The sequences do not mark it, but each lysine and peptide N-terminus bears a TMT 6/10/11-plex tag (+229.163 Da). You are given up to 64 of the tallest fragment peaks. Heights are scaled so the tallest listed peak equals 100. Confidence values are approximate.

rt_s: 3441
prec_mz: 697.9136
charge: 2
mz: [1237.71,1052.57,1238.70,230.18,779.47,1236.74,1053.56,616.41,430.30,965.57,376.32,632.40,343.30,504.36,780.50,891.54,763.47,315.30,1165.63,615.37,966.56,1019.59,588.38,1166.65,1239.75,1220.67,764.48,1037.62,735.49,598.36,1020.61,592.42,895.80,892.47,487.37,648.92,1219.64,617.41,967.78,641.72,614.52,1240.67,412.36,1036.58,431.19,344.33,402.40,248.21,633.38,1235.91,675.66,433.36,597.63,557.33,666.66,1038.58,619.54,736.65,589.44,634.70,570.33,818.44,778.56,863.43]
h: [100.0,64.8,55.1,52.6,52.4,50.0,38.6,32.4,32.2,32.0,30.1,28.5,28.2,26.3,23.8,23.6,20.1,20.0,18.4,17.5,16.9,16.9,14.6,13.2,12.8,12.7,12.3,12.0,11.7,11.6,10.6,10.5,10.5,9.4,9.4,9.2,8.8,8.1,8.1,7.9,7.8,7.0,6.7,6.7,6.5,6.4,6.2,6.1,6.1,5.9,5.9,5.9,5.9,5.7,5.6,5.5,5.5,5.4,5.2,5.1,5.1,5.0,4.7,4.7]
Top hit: LSWFQQK, probability 99%
Calculated mass: 1393.8124 Da
Share of listed intensity explained: 57%
Bond coverage: 6 of 6
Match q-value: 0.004
Identified fragments: a1 315.30 | b1 343.30 | y1 376.32 | a2 402.40 | b2-H2O 412.36 | b2 430.30 | b2 M+1 431.19 | y2-NH3 487.37 | y2 504.36 | a3 588.38 | b3-H2O 598.36 | y3-H2O 614.52 | y3-NH3 615.37 | b3 616.41 | b3 M+1 617.41 | y3 632.40 | y3 M+1 633.38 | a4 735.49 | b4 763.47 | b4 M+1 764.48 | y4 779.47 | y4 M+1 780.50 | a5 863.43 | b5 891.54 | b5 M+1 892.47 | y5 965.57 | y5 M+1 966.56 | b6 1019.59 | b6 M+1 1020.61 | y6 1052.57 | y6 M+1 1053.56

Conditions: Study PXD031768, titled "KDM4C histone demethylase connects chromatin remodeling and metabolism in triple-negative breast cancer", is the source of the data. Sampled organism(s): Homo sapiens. Sample details: extract: KDM4C chromatin immunoprecipitation (RIME). Protein digestion was performed with trypsin. The instrument was LTQ Orbitrap Velos, and the fragmentation method was CID. Fragment tolerance: 0.5 m/z.